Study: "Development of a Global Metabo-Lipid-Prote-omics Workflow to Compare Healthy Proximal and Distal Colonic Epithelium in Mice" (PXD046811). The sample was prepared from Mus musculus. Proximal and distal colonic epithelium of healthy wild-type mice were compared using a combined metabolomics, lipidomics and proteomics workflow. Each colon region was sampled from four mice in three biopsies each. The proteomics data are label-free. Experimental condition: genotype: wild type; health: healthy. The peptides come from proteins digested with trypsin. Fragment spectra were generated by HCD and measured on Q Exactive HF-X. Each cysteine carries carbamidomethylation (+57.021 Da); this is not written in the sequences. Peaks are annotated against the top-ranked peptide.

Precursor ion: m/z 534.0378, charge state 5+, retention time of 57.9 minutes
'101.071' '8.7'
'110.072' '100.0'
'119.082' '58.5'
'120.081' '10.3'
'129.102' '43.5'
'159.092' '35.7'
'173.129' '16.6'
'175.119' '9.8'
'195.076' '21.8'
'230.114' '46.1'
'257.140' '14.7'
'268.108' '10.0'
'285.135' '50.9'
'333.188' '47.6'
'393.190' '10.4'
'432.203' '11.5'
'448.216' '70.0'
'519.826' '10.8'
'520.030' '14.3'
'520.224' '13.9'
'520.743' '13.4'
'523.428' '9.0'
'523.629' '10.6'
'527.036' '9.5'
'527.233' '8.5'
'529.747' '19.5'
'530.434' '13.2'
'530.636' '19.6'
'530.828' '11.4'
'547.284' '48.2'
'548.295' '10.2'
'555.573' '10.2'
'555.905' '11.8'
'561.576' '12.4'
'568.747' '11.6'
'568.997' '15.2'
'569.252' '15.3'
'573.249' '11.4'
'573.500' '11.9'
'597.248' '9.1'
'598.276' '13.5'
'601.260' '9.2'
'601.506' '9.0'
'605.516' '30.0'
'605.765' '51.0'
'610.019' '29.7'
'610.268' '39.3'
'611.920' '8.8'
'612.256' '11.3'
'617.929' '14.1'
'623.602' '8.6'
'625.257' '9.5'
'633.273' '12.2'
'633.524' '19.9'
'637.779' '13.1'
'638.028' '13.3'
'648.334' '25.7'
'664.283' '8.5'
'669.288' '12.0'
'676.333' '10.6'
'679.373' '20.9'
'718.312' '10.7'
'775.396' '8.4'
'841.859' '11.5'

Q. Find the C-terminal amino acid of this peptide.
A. Arginine, written R.

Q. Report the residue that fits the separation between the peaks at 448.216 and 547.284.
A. A residue mass of 99.068, that of valine (V), matches the observed gap of 99.068.

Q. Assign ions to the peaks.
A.
Imm-Q 101.07
Imm-H 110.07
Imm-F 120.08
Imm-W 159.09
y1 175.12
b2 230.11
FH-CO internal 257.14
FH internal 285.14
y3 333.19
FHF internal 432.20
y4 448.22
y10-H2O 2+ 520.74
y10 2+ 529.75
p-H2O 5+ 530.43
p-NH3 5+ 530.64
y5 547.28
b14 3+ 555.91
y16 3+ 561.58
b9-H2O 2+ 569.25
y11 2+ 598.28
y17 3+ 623.60
y6 648.33
y18 3+ 669.29
y19 3+ 718.31
y16 2+ 841.86

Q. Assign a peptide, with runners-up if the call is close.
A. TQFHFHWGNSNDHGSEHTVDGTR
Estimated confidence: 0.99

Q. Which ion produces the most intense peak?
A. The m/z 110.072 peak is Imm-H, meaning the immonium ion of histidine.